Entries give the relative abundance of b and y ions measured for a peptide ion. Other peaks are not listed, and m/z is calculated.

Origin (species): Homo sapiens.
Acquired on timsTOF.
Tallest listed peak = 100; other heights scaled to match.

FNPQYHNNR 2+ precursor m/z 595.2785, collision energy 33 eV
-----
• [703.327, 100] y5
• [403.205, 65] y3
• [831.386, 62] y6
• [540.264, 55] y4
• [787.352, 52] b6
• [262.119, 42] b2
• [928.438, 23] y7
• [1042.481, 13] y8
• [1015.438, 7] b8
-----

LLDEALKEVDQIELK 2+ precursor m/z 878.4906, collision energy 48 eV
-----
• [502.324, 100] y4
• [542.282, 82] b5
• [227.175, 81] b2
• [389.239, 70] y3
• [471.245, 68] b4
• [342.202, 64] b3
• [1011.572, 61] b9
• [655.366, 59] b6
• [783.461, 58] b7
• [973.520, 50] y8
• [1285.736, 47] y11
• [1101.615, 46] y9
• [260.197, 45] y2
• [1126.599, 34] b10
• [745.409, 26] y6
• [912.504, 26] b8
• [1414.779, 26] y12
• [1214.699, 20] y10
• [630.382, 8] y5
-----

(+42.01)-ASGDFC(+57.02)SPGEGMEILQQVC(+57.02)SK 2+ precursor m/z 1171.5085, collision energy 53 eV
-----
• [373.135, 100] b4
• [862.445, 84] y7
• [621.302, 80] y5
• [394.175, 78] y3
• [749.361, 62] y6
• [520.204, 58] b5
• [680.234, 57] b6
• [1104.572, 23] y9
• [767.266, 18] b7
• [1107.405, 9] b11
-----

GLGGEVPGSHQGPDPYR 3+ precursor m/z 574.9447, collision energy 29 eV
-----
• [435.235, 100] y3
• [528.747, 94] y9^2
• [776.861, 82] y15^2
• [1210.560, 79] y11
• [647.315, 69] y5
• [748.350, 68] y14^2
• [832.395, 61] y7
• [605.784, 51] y11^2
• [833.403, 50] y16^2
• [1309.628, 49] y12
• [969.454, 46] y8
• [1113.507, 43] y10
• [414.198, 41] b5
• [1076.512, 41] b12
• [704.336, 39] y6
• [513.267, 27] b6
-----

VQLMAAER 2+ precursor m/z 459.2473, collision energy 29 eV
-----
• [446.236, 100] y4
• [690.360, 47] y6
• [614.333, 32] b6
• [818.419, 31] y7
• [577.276, 28] y5
• [375.199, 24] y3
• [543.296, 20] b5
• [341.218, 17] b3
• [304.162, 14] y2
-----

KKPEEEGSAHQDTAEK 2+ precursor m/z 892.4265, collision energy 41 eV
-----
• [828.385, 100] y7
• [741.378, 86] b6
• [1172.518, 79] y11
• [691.326, 36] y6
• [899.422, 14] y8
-----

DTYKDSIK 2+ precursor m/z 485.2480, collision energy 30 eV
-----
• [753.414, 100] y6
• [347.229, 72] y3
• [590.351, 62] y5
• [710.299, 59] b6
• [508.240, 55] b4
• [380.145, 49] b3
• [623.267, 39] b5
• [823.383, 36] b7
• [854.462, 23] y7
• [462.256, 11] y4
-----

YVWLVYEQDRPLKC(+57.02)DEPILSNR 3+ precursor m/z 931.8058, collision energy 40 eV
-----
• [449.218, 100] b3
• [562.302, 59] b4
• [1116.557, 57] y18^2
• [661.371, 57] b5
• [616.309, 45] y10^2
• [1067.023, 44] y17^2
• [721.377, 32] y12^2
• [799.428, 29] y13^2
• [699.415, 28] y6
• [920.970, 26] y15^2
• [983.480, 25] b15^2
• [828.457, 25] y7
• [376.194, 24] y3
• [985.492, 24] y16^2
• [1048.001, 24] b16^2
• [676.835, 23] b10^2
• [1173.099, 22] y19^2
• [824.434, 22] b6
• [1196.562, 22] b9
• [1103.515, 21] y9
• [672.851, 21] y11^2
• [943.484, 20] y8
• [1266.139, 19] y20^2
• [725.362, 15] b11^2
• [263.139, 15] b2
• [953.477, 15] b7
• [1352.663, 6] b10
• [1441.747, 6] y12
-----

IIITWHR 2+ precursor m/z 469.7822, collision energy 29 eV
-----
• [712.389, 100] y5
• [227.175, 87] b2
• [498.257, 85] y3
• [599.305, 85] y4
• [825.473, 72] y6
• [312.178, 44] y2
-----

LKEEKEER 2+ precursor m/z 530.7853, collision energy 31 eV
-----
• [819.384, 100] y6
• [304.162, 78] y2
• [561.299, 69] y4
• [242.186, 49] b2
• [500.271, 44] b4
• [947.479, 43] y7
• [371.229, 42] b3
• [433.204, 40] y3
• [757.409, 33] b6
• [690.342, 26] y5
• [886.452, 6] b7
-----